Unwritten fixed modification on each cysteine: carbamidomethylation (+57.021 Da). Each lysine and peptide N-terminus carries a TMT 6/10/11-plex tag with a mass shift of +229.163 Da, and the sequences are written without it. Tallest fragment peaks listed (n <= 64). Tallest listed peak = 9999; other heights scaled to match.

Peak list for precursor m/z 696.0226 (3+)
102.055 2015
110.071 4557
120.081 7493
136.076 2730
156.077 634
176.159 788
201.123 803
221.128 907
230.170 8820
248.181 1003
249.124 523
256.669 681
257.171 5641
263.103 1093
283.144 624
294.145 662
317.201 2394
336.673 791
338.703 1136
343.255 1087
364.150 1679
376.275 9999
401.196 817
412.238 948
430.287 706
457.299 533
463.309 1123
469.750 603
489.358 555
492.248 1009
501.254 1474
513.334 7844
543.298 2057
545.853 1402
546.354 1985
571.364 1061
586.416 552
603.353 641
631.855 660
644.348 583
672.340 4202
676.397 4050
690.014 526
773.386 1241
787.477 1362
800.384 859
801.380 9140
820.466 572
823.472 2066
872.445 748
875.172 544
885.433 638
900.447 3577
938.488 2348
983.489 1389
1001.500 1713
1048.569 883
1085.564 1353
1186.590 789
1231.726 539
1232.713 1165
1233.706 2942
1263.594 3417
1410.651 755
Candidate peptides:
1. SPEEEVTFDFYHK [0.99]
Theoretical neutral mass: 2085.0461 Da
Cleavages seen: 11 of 12
Source protein: E3 ubiquitin-protein ligase (UBR1, A0A8V0ZM17)
Order not shown by the fragments: P2-E3
Peak assignments:
102.055 2015 [immonium E]
110.071 4557 [immonium H]
120.081 7493 [immonium F]
136.076 2730 [immonium Y]
156.077 634 [unknown]
176.159 788 [unknown]
201.123 803 [int(VT)]
221.128 907 [int(TF-CO)]
230.170 8820 [tag ion]
248.181 1003 [unknown]
249.124 523 [int(TF)]
256.669 681 [unknown]
257.171 5641 [y2 2+]
263.103 1093 [int(FD)]
283.144 624 [unknown]
294.145 662 [unknown]
317.201 2394 [b1]
336.673 791 [unknown]
338.703 1136 [y3 2+]
343.255 1087 [unknown]
364.150 1679 [int(TFD)]
376.275 9999 [y1]
401.196 817 [unknown]
412.238 948 [y4 2+]
430.287 706 [unknown]
457.299 533 [unknown]
463.309 1123 [unknown]
469.750 603 [y5 2+]
489.358 555 [unknown]
492.248 1009 [unknown]
501.254 1474 [unknown]
513.334 7844 [y2]
543.298 2057 [b3]
545.853 1402 [unknown]
546.354 1985 [unknown]
571.364 1061 [unknown]
586.416 552 [unknown]
603.353 641 [unknown]
631.855 660 [unknown]
644.348 583 [a4]
672.340 4202 [b4]
676.397 4050 [y3]
690.014 526 [prec-H2O 3+]
773.386 1241 [a5]
787.477 1362 [unknown]
800.384 859 [unknown]
801.380 9140 [b5]
820.466 572 [unknown]
823.472 2066 [y4]
872.445 748 [unknown]
875.172 544 [unknown]
885.433 638 [y12 2+]
900.447 3577 [b6]
938.488 2348 [y5]
983.489 1389 [b7-H2O]
1001.500 1713 [b7]
1048.569 883 [unknown]
1085.564 1353 [y6]
1186.590 789 [y7]
1231.726 539 [unknown]
1232.713 1165 [unknown]
1233.706 2942 [unknown]
1263.594 3417 [b9]
1410.651 755 [b10]

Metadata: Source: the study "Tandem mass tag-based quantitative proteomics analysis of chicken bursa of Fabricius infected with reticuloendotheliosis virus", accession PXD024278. Sample source (organism): Gallus gallus. The sample: strain: specific-pathogen-free chicken; material: bursa of Fabricius; fraction: 5. The proteins underwent trypsin digestion. Run on Q Exactive Plus, fragmented with HCD.